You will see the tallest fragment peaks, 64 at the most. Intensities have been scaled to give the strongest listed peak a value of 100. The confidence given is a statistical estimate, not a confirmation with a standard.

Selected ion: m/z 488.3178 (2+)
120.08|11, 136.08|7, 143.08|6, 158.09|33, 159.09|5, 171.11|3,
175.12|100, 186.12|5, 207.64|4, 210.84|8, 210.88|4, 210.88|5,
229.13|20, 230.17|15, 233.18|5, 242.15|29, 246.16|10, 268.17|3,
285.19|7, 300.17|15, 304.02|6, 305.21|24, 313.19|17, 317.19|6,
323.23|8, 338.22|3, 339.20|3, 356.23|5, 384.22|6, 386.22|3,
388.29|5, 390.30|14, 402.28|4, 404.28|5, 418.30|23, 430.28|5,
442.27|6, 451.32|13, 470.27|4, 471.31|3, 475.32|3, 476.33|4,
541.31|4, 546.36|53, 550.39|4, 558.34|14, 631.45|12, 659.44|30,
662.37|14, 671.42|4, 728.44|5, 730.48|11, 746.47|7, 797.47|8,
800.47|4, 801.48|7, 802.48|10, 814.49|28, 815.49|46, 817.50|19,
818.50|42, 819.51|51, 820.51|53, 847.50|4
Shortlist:
  (tmtpro)-LAGLAAR [high]
Formula: C37[13C]7H79N11[15N]2O11
Share of listed intensity explained: 47%
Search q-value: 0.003
Precursor neutral mass: 974.621 Da
Labelled peaks:
  175.12 y1
  246.16 y2
  317.19 y3
  430.28 y4
  558.34 y6
  418.30 b1
  546.36 b3
  659.44 b4
  730.48 b5
  158.09 y1-NH3
  229.13 y2-NH3
  300.17 y3-NH3
  470.27 y5-NH3
  541.31 y6-NH3
  390.30 a1
  631.45 a4
  242.15 int(AGL)
  313.19 int(AGLA)
  305.21 tag ion

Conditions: The sample was sourced from Rattus norvegicus. Conditions of this sample: strain: Wistar (RjHan:WI), male; material: liver; fraction: 1. Digestion enzyme: trypsin. MS/MS on Q Exactive HF, fragmentation by HCD.